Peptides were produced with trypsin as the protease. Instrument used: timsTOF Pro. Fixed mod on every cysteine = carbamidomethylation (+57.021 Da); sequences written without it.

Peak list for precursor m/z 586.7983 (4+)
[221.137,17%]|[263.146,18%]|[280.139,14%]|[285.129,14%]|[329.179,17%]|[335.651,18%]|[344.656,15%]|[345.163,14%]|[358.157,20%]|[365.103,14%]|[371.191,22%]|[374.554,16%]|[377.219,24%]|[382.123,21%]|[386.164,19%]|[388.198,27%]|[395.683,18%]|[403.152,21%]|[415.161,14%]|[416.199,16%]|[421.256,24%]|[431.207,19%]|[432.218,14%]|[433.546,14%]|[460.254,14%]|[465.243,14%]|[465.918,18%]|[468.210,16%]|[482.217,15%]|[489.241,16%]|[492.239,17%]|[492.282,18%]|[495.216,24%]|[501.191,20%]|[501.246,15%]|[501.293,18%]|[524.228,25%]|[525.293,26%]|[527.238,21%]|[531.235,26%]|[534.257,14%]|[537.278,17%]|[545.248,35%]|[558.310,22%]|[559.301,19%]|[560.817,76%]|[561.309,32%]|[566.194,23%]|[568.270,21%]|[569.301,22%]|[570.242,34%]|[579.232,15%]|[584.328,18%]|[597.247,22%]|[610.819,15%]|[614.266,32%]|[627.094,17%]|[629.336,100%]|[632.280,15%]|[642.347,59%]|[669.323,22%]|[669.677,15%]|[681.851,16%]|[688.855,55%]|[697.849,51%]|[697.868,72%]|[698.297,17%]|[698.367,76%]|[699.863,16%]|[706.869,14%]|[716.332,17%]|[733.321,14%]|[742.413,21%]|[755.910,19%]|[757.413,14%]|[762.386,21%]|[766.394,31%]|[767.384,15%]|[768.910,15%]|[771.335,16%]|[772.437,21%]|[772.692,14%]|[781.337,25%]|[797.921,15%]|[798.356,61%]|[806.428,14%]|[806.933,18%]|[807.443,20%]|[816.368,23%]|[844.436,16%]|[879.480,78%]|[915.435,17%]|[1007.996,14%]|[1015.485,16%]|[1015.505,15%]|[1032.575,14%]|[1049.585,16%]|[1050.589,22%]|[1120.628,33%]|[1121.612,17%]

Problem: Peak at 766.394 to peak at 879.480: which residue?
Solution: Gap: 113.086 | Match: leucine or isoleucine (L/I) | Residue mass: 113.084

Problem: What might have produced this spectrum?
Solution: TTLDNSTTVQYAGLLHHLTMK - 0.99

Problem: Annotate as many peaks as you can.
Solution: 492.282 = y4, 629.336 = y5, 766.394 = y6, 879.480 = y7, 1049.585 = y9, 525.293 = y9(2+), 1120.628 = y10, 560.817 = y10(2+), 642.347 = y11(2+), 755.910 = y13(2+), 806.428 = y14(2+), 431.207 = b4, 545.248 = b5, 632.280 = b6, 733.321 = b7, 1032.575 = y9-17, 697.868 = y12-17(2+), 797.921 = y14-17(2+), 527.238 = b5-18, 614.266 = b6-18, 816.368 = b8-18, 915.435 = b9-18, 329.179 = internal TVQ, 492.239 = internal TVQY, 698.367 = y12-17(2+) 13C, 806.933 = y14(2+) 13C

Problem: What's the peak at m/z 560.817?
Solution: m/z 560.817 is due to y10(2+), that is, the last 10 residues (AGLLHHLTMK), charge 2+.

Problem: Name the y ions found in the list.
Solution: y4, y5, y6, y7, y9, y10, y11, y13 and y14.